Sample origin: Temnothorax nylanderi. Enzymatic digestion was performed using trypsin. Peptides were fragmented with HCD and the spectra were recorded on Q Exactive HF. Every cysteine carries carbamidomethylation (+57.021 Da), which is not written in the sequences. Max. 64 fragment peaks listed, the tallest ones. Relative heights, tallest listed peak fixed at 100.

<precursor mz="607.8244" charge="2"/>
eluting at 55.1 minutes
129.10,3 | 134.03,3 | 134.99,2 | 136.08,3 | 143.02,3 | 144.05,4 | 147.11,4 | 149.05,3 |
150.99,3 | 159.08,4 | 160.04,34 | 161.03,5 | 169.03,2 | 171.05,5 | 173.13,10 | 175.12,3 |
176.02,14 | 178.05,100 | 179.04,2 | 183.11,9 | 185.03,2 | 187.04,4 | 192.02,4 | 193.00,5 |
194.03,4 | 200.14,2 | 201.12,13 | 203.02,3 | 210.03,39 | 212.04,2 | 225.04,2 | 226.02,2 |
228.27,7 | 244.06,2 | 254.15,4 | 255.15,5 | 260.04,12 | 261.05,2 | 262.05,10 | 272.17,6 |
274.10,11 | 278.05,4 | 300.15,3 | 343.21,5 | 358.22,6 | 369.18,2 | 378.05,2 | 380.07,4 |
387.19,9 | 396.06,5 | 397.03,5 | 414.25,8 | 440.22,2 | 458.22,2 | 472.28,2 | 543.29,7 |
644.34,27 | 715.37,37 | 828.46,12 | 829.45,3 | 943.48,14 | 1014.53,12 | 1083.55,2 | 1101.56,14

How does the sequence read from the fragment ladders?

For the precursor at m/z 607.8244 in charge state 2+, the neutral mass is 1213.634 Da.

The y ions, taken from the C-terminus, build up from water plus a proton (19.018):
y1 175.12: +156.10 = R
y2 272.17: +97.05 = P
y3 343.21: +71.04 = A
y4 414.25: +71.04 = A
y5 543.29: +129.04 = E
y6 644.34: +101.05 = T
y7 715.37: +71.03 = A
y8 828.46: +113.09 = L/I
y(n) 1014.53: +186.07 = a mass that would fit W, or A + D, or E + G
y(n) 1101.56: +87.03 = S
Difference between MH+ and the last y ion: 113.08 = L/I

Take a proton (1.007) as the start and read the b series from the N-terminus:
b2 201.12: +200.11 = a mass that would fit L/I + S, or T + V
b(n) 387.19: +186.07 = a mass that would fit W, or A + D, or E + G
b(n) 943.48: +556.29 = residues left unassigned
From the last b ion up to MH+ less water: 253.15 = a mass that would fit P + R

Partial sequence: LS[186.07 Da]LATEAAPR. L is written for L/I.

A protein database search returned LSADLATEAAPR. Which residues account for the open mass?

186.07 Da is AD, whose residues add up to 186.064.
Whole peptide: calculated 1213.630 Da, measured 1213.634.

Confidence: very strong
Assignments: 715.37 = y7, 644.34 = y6, 943.48 = b10, 1101.56 = y11, 201.12 = b2, 1014.53 = y10, 828.46 = y8, 274.10 = int. SAD, 173.13 = a2, 387.19 = b4, 183.11 = b2-H2O, 414.25 = y4, 543.29 = y5, 272.17 = y2, 255.15 = y2-NH3, 343.21 = y3, 254.15 = b3-H2O, 175.12 = y1, 300.15 = int. ADL, 1083.55 = y11-H2O, 369.18 = b4-H2O